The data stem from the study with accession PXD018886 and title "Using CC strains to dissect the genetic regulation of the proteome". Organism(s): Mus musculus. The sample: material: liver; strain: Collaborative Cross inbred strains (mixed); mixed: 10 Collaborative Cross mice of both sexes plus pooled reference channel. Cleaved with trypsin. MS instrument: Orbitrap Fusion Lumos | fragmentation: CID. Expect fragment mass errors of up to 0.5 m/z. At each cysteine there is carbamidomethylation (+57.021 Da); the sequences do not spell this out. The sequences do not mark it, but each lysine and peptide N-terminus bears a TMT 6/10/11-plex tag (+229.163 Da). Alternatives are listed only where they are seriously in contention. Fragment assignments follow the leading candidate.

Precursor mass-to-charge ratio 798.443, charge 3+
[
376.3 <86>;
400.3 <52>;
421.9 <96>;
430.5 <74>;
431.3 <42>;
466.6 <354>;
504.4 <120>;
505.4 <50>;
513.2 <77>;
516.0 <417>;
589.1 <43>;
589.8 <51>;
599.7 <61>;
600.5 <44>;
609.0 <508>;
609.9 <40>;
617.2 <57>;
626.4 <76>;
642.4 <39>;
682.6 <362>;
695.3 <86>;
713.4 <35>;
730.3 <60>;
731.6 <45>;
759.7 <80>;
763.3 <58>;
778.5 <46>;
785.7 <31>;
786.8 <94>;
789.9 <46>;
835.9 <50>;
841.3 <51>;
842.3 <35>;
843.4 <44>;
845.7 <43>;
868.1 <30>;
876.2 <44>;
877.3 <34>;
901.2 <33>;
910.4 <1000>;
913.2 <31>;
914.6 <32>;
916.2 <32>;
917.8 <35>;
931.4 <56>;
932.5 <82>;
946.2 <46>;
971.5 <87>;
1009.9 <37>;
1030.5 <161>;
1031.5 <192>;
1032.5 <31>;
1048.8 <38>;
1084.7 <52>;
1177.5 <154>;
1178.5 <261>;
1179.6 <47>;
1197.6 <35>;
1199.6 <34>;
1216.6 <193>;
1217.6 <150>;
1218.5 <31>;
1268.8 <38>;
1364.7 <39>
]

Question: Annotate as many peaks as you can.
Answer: 376.3 [y1], 466.6 [b7 2+], 504.4 [y2], 505.4 [y2 M+1], 516.0 [b8 2+], 609.0 [y9 2+], 626.4 [b4], 682.6 [y10 2+], 695.3 [b11 2+ or b5-H2O], 713.4 [b5], 759.7 [b12 2+], 1030.5 [b8], 1177.5 [b9], 1216.6 [y9], 1217.6 [y9 M+1]

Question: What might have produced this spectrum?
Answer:
#1 TVPVSFAVFPNEDGSLQK [99%]